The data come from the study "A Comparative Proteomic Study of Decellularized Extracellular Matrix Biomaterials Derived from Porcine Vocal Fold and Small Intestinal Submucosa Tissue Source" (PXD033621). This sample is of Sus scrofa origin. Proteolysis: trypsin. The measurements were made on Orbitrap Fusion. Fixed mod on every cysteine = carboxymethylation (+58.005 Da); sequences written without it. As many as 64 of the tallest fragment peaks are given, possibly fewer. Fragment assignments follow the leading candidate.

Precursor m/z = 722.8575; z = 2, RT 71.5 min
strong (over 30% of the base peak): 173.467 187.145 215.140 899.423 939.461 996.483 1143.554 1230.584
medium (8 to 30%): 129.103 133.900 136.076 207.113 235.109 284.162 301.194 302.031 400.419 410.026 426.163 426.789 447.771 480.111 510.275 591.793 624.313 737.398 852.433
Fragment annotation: 136.08: immonium Y; 187.15: a2; 207.11: int. SF-CO; 215.14: b2; 235.11: int. SF; 284.16: b3-H2O; 510.28: y4; 624.31: y5; 737.40: y6; 852.43: y7; 939.46: y8; 996.48: y9; 1143.55: y10; 1230.58: y11
Assignment: TLSFGSDLNYATR
Certainty: very strong, 99%
Modifications: none; Matched intensity: 73%; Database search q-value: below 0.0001; Protein match: Eukaryotic translation initiation factor 3 subunit A (EIF3A, A0A4X1SXH6); Organism: Sus scrofa